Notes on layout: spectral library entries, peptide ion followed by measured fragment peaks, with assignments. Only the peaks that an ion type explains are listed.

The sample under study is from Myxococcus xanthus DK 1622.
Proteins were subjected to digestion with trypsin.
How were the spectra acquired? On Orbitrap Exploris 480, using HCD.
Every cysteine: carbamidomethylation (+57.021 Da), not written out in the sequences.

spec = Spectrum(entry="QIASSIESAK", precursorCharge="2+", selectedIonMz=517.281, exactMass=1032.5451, peaks=[
    (508.27, 1000, "p-18^2+"),
    (792.41, 752, "y8"),
    (721.37, 438, "y7"),
    (634.34, 303, "y6"),
    (434.22, 153, "y4"),
    (305.18, 153, "y3"),
    (547.31, 133, "y5"),
    (296.16, 95, "b3-17"),
    (711.37, 56, "b7-18"),
    (383.19, 54, "b4-17"),
    (774.40, 48, "y8-18"),
    (798.40, 44, "b8-18"),
    (313.19, 38, "b3"),
    (295.18, 37, "b3-18"),
    (361.19, 34, "y7^2+"),
    (905.50, 34, "y9"),
    (308.67, 31, "y6-18^2+"),
    (387.71, 26, "y8-18^2+")
])
Confidence: 99%

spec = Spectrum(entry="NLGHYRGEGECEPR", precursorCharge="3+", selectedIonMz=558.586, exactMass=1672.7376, peaks=[
    (723.81, 1000, "y12^2+"),
    (272.17, 378, "y2"),
    (695.30, 181, "y11^2+"),
    (626.77, 160, "y10^2+"),
    (552.91, 132, "p-17^3+"),
    (482.88, 130, "y12^3+"),
    (520.57, 122, "y13^3+"),
    (463.87, 76, "y11^3+"),
    (561.25, 58, "y4"),
    (780.35, 47, "y13^2+"),
    (715.30, 43, "y12-17^2+"),
    (255.15, 39, "y2-17"),
    (545.24, 37, "y9^2+"),
    (747.31, 37, "y6"),
    (702.30, 37, "b12^2+ isotope"),
    (701.80, 36, "b12^2+"),
    (933.37, 29, "y8"),
    (285.16, 23, "b3"),
    (394.22, 16, "a4"),
    (637.28, 15, "b11^2+"),
    (422.21, 14, "b4"),
    (1235.52, 13, "y10-17"),
    (714.81, 12, "y12-18^2+")
])
Confidence: 99%

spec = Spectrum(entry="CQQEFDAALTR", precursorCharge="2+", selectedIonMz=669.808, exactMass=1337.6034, peaks=[
    (1050.52, 1000, "y9"),
    (793.42, 678, "y7"),
    (922.46, 674, "y8"),
    (289.10, 641, "b2"),
    (646.35, 406, "y6"),
    (531.33, 384, "y5"),
    (661.30, 280, "p-17^2+"),
    (1033.50, 269, "y9-17"),
    (660.80, 250, "p-18^2+"),
    (417.16, 238, "b3"),
    (272.07, 205, "b2-17"),
    (460.29, 168, "y4"),
    (276.17, 162, "y2"),
    (389.25, 158, "y3"),
    (1032.51, 110, "y9-18"),
    (1161.55, 110, "y10-17"),
    (546.20, 104, "b4"),
    (580.79, 101, "y10-18^2+"),
    (400.13, 94, "b3-17"),
    (271.09, 86, "b2-18"),
    (516.76, 81, "y9-18^2+"),
    (529.17, 76, "b4-17"),
    (258.11, 68, "internal QE"),
    (904.45, 57, "y8-18"),
    (261.10, 32, "a2"),
    (1178.58, 29, "y10"),
    (259.14, 24, "y2-17"),
    (528.19, 23, "b4-18"),
    (372.23, 22, "y3-17"),
    (399.14, 21, "b3-18"),
    (405.18, 21, "internal QEF")
])
Confidence: 99%

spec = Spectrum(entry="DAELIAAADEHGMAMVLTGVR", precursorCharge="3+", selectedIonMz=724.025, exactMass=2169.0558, peaks=[
    (814.90, 1000, "y16^2+"),
    (316.11, 772, "b3"),
    (871.44, 538, "y17^2+"),
    (429.20, 407, "b4"),
    (779.38, 337, "y15^2+"),
    (1034.55, 326, "y10"),
    (927.98, 234, "y18^2+"),
    (743.86, 203, "y14^2+"),
    (846.48, 193, "y8"),
    (586.31, 140, "y11^2+"),
    (545.34, 132, "y5"),
    (708.35, 116, "y13^2+"),
    (542.28, 92, "b5"),
    (992.52, 89, "y19^2+"),
    (1171.61, 88, "y11"),
    (775.45, 79, "y7"),
    (642.33, 76, "y12-18^2+ isotope"),
    (644.41, 65, "y6"),
    (650.83, 64, "y12^2+"),
    (641.82, 58, "y12-18^2+"),
    (432.26, 52, "y4"),
    (806.39, 47, "y16-17^2+"),
    (288.12, 43, "a3")
])
Confidence: 99%